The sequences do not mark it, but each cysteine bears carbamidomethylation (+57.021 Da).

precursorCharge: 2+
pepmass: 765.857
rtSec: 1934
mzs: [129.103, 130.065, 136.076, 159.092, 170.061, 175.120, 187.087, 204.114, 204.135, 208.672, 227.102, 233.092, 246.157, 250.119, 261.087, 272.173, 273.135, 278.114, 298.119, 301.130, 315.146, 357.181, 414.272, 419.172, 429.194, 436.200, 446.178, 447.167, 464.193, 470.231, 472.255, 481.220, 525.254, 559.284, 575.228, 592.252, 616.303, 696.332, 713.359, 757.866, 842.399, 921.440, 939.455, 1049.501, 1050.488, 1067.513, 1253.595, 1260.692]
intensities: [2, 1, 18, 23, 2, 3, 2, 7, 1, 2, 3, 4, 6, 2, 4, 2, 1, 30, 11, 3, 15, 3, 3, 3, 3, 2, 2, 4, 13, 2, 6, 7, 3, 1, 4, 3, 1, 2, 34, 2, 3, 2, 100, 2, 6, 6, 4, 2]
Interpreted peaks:
939.455: y9
713.359: y7
278.114: b2
159.092: Imm-W
136.076: Imm-Y
315.146: internal-WQ
464.193: b3
472.255: y4
246.157: y2
1067.513: y10
1050.488: y10-NH3
575.228: b4-NH3
261.087: b2-NH3
447.167: b3-NH3
1253.595: y11
357.181: y7++
301.130: internal-NW
592.252: b4
227.102: internal-PE
175.120: y1
842.399: y8
525.254: y10-H2O++
250.119: a2
470.231: y9++
921.440: y9-H2O
696.332: y7-NH3
1049.501: y10-H2O
446.178: b3-H2O
436.200: a3
273.135: internal-NW-CO
616.303: y6
559.284: y5
Match: YNWQPEPGSPEAR
Confidence: 0.99
Could also be: none in contention
PTMs: none | Intensity explained: 85% | Backbone bonds with an ion: 10 of 12 | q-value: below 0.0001 | Source protein: Oxygen-dependent coproporphyrinogen-III oxidase (hemF, A0AA88Z5A6) | Protein positions: 283-295 | Neutral mass: 1529.699 Da

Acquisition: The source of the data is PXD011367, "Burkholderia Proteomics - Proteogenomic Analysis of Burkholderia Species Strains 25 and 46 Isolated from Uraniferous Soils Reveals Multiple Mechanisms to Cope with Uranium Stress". The sample was prepared from Burkholderia sp. H5.7(2011). Cell pellets lysed in SDS buffer with freeze-thaw and bead beating; SDS-PAGE lanes cut into four sections, in-gel trypsin digestion; nanoLC C18 60 min gradient, Q Exactive HF data-dependent MS/MS; three technical replicates. Recorded for this sample: strain: SRS-46; genome: SAMN08567954; material: cells; treatment: untreated (no uranium); dose: 0 µM uranium; time: 1 day; medium: 4 M medium with 0.04% yeast extract. The protease used was trypsin.